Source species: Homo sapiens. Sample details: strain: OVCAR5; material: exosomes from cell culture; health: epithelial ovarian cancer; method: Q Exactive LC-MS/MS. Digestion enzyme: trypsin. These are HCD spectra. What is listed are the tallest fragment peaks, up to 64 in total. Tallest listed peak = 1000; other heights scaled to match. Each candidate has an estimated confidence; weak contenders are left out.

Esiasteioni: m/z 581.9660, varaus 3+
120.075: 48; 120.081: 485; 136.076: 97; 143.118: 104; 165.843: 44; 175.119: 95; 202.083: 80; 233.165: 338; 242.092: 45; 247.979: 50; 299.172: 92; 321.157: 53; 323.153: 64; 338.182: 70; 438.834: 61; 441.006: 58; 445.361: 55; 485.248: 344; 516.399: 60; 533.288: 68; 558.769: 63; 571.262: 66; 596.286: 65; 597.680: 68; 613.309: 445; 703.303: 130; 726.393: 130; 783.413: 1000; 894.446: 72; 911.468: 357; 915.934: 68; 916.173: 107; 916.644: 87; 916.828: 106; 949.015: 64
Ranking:
1) FLNSNSGLQGLQFYR - very strong
Monoisotopic mass: 1742.8740 Da | Precursor mass error: +1.2 ppm | Source protein: Mucin-4 (MUC4, Q99102) | Species: Homo sapiens
Fragment assignments:
783.413 y6
120.081 imm F
613.309 y4
911.468 y7
485.248 y3
233.165 a2
703.303 b7-NH3
726.393 y5
136.076 imm Y
175.119 y1
299.172 internal GLQ
202.083 internal NS
894.446 y7-NH3
338.182 y2
596.286 y4-NH3
321.157 y2-NH3